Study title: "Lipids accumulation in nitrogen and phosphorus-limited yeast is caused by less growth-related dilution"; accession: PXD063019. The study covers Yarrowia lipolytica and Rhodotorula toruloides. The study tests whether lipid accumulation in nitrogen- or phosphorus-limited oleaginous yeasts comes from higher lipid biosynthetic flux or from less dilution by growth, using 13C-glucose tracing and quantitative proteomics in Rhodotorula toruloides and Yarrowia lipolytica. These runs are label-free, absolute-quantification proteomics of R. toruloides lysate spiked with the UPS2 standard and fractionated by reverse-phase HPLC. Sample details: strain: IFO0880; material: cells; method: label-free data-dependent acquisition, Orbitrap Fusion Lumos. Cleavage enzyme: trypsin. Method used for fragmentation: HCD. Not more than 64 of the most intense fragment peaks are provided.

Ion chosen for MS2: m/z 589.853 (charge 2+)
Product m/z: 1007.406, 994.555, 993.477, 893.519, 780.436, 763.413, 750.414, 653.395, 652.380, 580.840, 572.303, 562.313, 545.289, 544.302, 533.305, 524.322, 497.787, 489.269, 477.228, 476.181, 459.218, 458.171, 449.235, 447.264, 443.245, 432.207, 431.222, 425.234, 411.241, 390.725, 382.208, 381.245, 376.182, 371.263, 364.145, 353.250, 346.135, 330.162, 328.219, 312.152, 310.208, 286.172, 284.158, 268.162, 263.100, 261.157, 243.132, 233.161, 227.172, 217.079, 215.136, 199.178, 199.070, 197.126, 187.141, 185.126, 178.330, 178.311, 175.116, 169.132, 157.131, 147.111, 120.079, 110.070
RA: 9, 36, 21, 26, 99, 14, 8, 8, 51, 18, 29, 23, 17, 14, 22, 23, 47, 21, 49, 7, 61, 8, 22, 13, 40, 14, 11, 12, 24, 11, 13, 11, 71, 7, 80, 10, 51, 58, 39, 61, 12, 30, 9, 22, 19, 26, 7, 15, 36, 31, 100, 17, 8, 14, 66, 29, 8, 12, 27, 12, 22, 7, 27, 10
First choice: LATIQQIVHR, 99%
Chemical formula: C52H91N17O14; Calculated monoisotopic mass: 1177.6931 Da; Cleavages seen: 8 of 9
What each peak is: 175.12 = y1+ +R, 411.24 = y3+ +VH, 524.32 = y4+ +I, 652.38 = y5+ +Q, 780.44 = y6+ +Q, 390.73 = y6++, 893.52 = y7+ +I, 447.26 = y7++, 497.79 = y8++ +T, 533.31 = y9++ +A, 185.13 = b2+ +LA, 286.17 = b3+ +T, 763.41 = y6-NH3+, 382.21 = y6-NH3++, 489.27 = y8-NH3++, 268.16 = b3-H2O+, 381.25 = b4-H2O+, 157.13 = a2+, 580.84 = p-H2O++, 110.07 = immonium H